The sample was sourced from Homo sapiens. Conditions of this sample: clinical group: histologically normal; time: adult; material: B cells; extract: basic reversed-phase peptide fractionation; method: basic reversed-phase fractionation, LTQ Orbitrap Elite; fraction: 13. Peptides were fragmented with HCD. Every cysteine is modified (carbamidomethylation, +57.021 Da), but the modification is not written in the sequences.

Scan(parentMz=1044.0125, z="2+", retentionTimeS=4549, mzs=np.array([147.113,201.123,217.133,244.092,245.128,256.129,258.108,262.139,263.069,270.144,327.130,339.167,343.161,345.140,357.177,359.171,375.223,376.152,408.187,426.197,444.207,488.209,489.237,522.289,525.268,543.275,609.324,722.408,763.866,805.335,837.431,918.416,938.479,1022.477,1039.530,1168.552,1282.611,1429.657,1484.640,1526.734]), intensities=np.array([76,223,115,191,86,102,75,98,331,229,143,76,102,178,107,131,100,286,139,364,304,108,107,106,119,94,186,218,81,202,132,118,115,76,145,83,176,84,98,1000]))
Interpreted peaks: y1 = 147.113; b2 = 201.123; int. PF-CO = 217.133; int. NE = 244.092; int. PF = 245.128; y2 = 262.139; b3-H2O = 270.144; int. NET-H2O = 327.130; int. NET = 345.140; b4-H2O = 357.177; int. PFN = 359.171; y3 = 375.223; b5-H2O = 444.207; int. PFNE = 488.209; y4 = 522.289; b6-H2O = 543.275; y5 = 609.324; y6 = 722.408; y13²⁺ = 763.866; y7 = 837.431; y8 = 938.479; y9 = 1039.530; y11 = 1282.611; y13 = 1526.734
Matches:
- VTSSSVPFNETTDLSFLDK (near certain)
Molecular formula: C92H143N21O34
Calculated monoisotopic mass: 2086.0106 Da
Error: -0.1 ppm
Matched intensity: 65%
Cleavages seen: 12 of 18